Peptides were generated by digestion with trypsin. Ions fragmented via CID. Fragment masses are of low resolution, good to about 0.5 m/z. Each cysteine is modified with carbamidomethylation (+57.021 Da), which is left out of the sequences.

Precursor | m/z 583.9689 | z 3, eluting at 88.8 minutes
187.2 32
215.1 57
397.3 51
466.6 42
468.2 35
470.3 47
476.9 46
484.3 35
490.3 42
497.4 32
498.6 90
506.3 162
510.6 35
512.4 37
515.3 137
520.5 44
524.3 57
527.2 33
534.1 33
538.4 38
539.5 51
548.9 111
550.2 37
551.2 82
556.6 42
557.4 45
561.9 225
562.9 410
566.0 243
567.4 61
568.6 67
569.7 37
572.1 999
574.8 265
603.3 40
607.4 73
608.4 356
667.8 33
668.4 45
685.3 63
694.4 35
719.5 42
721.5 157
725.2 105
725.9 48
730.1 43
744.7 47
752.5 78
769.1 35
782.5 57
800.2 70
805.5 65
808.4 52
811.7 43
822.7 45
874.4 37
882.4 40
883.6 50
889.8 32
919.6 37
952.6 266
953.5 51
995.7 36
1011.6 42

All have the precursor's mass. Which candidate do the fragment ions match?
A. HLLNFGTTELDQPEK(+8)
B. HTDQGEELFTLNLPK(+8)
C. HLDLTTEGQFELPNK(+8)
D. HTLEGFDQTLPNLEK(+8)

Choose D, HTLEGFDQTLPNLEK(+8). Series b and y, matched ions: 3 for A, 4 for B, 6 for C and 9 for D.

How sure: 99%
Interpreted peaks: 397.3 is y3, 506.3 is b9-H2O++, 515.3 is b9++, 562.9 is b10-H2O++, 572.1 is b10++, 608.4 is y5, 685.3 is b6, 721.5 is y6, 800.2 is b7